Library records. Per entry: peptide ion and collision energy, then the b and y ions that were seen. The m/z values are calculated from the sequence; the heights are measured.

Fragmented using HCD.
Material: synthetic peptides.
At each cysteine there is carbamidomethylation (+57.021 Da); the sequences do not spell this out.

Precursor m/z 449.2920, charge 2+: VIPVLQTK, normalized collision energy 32
685.4243 / 789 [y(6)]
588.3715 / 330 [y(5)]
489.3031 / 629 [y(4)]
376.2191 / 120 [y(3)]
343.2158 / 999 [y(6) 2+]
310.2125 / 110 [b(3)]
248.1605 / 140 [y(2)]
213.1598 / 180 [b(2)]
147.1128 / 40 [y(1)]

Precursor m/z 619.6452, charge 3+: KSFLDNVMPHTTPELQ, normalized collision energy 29
1371.6726 / 40 [b(12)]
1270.6249 / 20 [b(11)]
1169.5771 / 30 [b(10)]
935.4655 / 100 [b(8)]
922.4629 / 20 [y(8)]
855.9296 / 260 [b(15) 2+]
825.4101 / 10 [y(7)]
804.4250 / 90 [b(7)]
799.3876 / 849 [b(14) 2+]
705.3566 / 40 [b(6)]
688.3512 / 20 [y(6)]
686.3399 / 240 [b(12) 2+]
635.8161 / 70 [b(11) 2+]
591.3137 / 70 [b(5)]
585.2922 / 50 [b(10) 2+]
486.2558 / 30 [y(4)]
476.2867 / 20 [b(4)]
260.1605 / 220 [y(2)]
216.1343 / 20 [b(2)]
147.0764 / 999 [y(1)]

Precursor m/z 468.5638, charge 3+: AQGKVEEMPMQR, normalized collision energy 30
1019.4648 / 110 [y(8)]
920.3964 / 130 [y(7)]
873.4135 / 20 [b(8)]
791.3539 / 80 [y(6)]
742.3730 / 210 [b(7)]
662.3113 / 120 [y(5)]
613.3304 / 40 [b(6)]
602.7943 / 120 [y(10) 2+]
574.2836 / 20 [y(9) 2+]
531.2708 / 999 [y(4)]
484.2878 / 20 [b(5)]
434.2180 / 180 [y(3)]
371.6901 / 20 [b(7) 2+]
303.1775 / 60 [y(2)]
266.1390 / 310 [y(4) 2+]
200.1030 / 90 [b(2)]
175.1190 / 110 [y(1)]

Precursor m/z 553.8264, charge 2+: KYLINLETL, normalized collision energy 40
975.5510 / 20 [b(8)]
874.5033 / 130 [b(7)]
745.4607 / 290 [b(6)]
632.3766 / 380 [b(5)]
518.3337 / 320 [b(4)]
488.2791 / 30 [b(8) 2+]
405.2496 / 340 [b(3)]
362.1922 / 20 [y(3)]
316.6920 / 20 [b(5) 2+]
292.1656 / 130 [b(2)]
233.1496 / 999 [y(2)]
132.1019 / 729 [y(1)]